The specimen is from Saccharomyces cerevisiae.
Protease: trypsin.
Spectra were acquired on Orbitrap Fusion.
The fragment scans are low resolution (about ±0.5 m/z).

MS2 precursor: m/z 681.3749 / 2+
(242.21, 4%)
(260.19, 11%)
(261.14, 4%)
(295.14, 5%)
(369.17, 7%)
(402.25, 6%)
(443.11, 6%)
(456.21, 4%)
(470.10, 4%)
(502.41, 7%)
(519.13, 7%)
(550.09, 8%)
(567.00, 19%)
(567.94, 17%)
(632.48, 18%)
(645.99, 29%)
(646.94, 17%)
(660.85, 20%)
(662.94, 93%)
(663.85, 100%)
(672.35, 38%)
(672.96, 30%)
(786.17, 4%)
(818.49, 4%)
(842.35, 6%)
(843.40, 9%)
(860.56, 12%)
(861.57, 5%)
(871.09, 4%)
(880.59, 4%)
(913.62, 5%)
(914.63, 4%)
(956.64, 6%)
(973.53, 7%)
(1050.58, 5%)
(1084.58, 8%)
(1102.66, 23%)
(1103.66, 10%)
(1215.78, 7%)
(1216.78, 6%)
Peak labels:
m/z 260.19: y2
m/z 502.41: y4
m/z 1050.58: y8
m/z 860.56: b6
m/z 973.53: b7
m/z 1102.66: b8
m/z 1215.78: b9
m/z 242.21: y2-18
m/z 295.14: b2-17
m/z 842.35: b6-18
m/z 843.40: b6-17
m/z 956.64: b7-17
m/z 1084.58: b8-18
m/z 672.35: precursor-18^2+
m/z 861.57: b6 iso1
m/z 1103.66: b8 iso1
m/z 1216.78: b9 iso1
ID: [Acetyl]-LRQQYEIELK (confidence 0.85)
PTMs: acetylation on the N-terminus
Mass error: +0.1 ppm
Matched intensity: 29%
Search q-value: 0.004
Source protein: SWI/SNF chromatin-remodeling complex subunit SWI1 (SWI1, P09547)
Location: 641-650
Protein's organism: Saccharomyces cerevisiae